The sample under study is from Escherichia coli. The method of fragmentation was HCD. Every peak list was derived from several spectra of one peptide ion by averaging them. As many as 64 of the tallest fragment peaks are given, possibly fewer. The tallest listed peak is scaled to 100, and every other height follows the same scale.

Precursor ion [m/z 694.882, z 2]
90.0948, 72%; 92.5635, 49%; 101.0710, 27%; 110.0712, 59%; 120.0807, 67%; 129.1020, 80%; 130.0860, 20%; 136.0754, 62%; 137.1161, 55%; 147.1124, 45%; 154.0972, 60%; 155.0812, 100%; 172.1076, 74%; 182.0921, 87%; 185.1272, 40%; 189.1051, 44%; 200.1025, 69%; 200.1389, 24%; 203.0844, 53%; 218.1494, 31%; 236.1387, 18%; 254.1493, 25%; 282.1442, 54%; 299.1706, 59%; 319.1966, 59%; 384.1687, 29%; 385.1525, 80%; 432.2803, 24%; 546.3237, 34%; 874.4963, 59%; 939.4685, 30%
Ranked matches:
1) QAVCIGSALNITAK	very high
Formula: C59H105N17O19S
Theoretical neutral mass: 1387.7493 Da
Source protein: Outer membrane lipoprotein RcsF (rcsF, P69411)
Taxon: Escherichia coli
Residues the ladder does not order: Q1-A2, C4-I5, G6-L9
Annotated peaks: 101.0710 is a1 | 129.1020 is y1-H2O | 130.0860 is y1-NH3 | 147.1124 is y1 | 172.1076 is a2 | 182.0921 is b2-H2O | 185.1272 is int AL | 200.1025 is b2 | 200.1389 is y2-H2O | 203.0844 is int VC | 218.1494 is y2 | 282.1442 is b3-NH3 | 299.1706 is b3 | 319.1966 is y3 | 384.1687 is b4-H2O | 385.1525 is b4-NH3 | 432.2803 is y4 | 546.3237 is y5 | 874.4963 is y9 | 939.4685 is b10-H2O